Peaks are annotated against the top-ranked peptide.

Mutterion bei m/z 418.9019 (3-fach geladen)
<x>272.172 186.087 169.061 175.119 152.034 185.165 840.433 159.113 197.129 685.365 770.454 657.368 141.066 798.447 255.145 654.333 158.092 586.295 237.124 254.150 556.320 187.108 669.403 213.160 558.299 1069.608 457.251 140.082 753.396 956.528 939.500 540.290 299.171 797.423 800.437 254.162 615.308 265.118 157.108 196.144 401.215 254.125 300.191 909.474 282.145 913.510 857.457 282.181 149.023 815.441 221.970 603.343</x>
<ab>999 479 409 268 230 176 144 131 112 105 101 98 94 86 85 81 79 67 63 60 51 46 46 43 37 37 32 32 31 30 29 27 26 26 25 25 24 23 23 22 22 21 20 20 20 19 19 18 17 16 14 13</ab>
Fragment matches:
  175.119 y1
  272.172 y2
  401.215 y3
  857.457 y7
  956.528 y8
  1069.608 y9
  186.087 b2
  299.171 b3
  157.108 y1-H2O
  254.162 y2-H2O
  255.145 y2-NH3
  540.290 y4-NH3
  654.333 y5-NH3
  753.396 y6-NH3
  840.433 y7-NH3
  939.500 y8-NH3
  169.061 b2-NH3
  282.145 b3-NH3
  158.092 a2
  159.113 VS-CO internal
  185.165 IV-CO internal
  187.108 VS internal
  213.160 IV internal
  282.181 IVS-H2O internal
  300.191 IVS internal
  457.251 SVNR internal
Assignment: GQIVSVNREPR (confidence 99%)
PTMs: none
Calculated monoisotopic mass: 1253.6840 Da
Precursor error: -0.1 ppm
Intensity explained: 70%
Cleavages seen: 6 of 10
Protein: C4a anaphylatoxin (LOC100059239, A0A9L0R7H5)
Location: 513-523
Precursor neutral mass: 1253.684 Da
Residues whose order the peaks leave open: G1-Q2, S5-R8

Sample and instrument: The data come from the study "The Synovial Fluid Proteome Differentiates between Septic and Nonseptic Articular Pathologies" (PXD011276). This one is from Equus caballus. Sample conditions: material: synovial fluid; health: healthy; collection: post mortem, abattoir; extract: ProteoMiner low-abundance protein enrichment, on-bead tryptic digest. Proteolysis was carried out with trypsin. The instrument used was Q Exactive.